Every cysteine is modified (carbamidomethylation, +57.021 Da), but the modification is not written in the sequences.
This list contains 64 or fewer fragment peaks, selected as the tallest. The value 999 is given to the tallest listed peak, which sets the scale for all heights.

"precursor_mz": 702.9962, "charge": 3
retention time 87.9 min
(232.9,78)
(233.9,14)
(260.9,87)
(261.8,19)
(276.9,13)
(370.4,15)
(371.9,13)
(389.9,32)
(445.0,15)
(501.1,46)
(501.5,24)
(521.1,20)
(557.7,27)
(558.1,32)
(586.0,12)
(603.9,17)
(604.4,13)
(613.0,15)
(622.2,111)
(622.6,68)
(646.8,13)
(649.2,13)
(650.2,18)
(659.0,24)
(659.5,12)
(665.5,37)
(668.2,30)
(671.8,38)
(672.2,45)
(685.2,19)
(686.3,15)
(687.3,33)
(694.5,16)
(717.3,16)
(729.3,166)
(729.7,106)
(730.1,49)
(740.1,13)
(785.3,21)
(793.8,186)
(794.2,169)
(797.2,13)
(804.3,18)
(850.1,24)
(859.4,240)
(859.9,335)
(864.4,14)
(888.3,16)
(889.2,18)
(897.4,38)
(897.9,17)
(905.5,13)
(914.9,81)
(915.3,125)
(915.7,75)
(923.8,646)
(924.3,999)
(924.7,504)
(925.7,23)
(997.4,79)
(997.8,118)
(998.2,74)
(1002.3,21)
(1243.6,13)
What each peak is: b2 or b4++ at 260.9, y8++ at 501.1, b4 at 521.1, y9++ at 558.1, y10++ at 622.6, y16+++ at 665.5, y11++ at 672.2, y12++ at 729.3, y13++ at 793.8, y14++ at 859.9, y15-H2O++ at 914.9, y15++ at 924.3, y16++ at 997.8
Call: LFEMEDVELNFHEDALR
Probability correct: 99%
Modified residues: none
Chemical formula: C93H139N23O31S
Calculated mass: 2105.9728 Da
Error: -2.9 ppm
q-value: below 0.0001
Measured neutral mass: 2105.967 Da

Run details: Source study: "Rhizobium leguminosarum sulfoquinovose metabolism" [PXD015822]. Sample: Rhizobium cf. leguminosarum. Conditions of this sample: material: whole cell lysate; treatment: sulfoquinovose. Proteins were cut into peptides with trypsin. Spectra from LTQ Orbitrap Elite, fragmentation method CID. Fragment masses are of low resolution, good to about 0.5 m/z.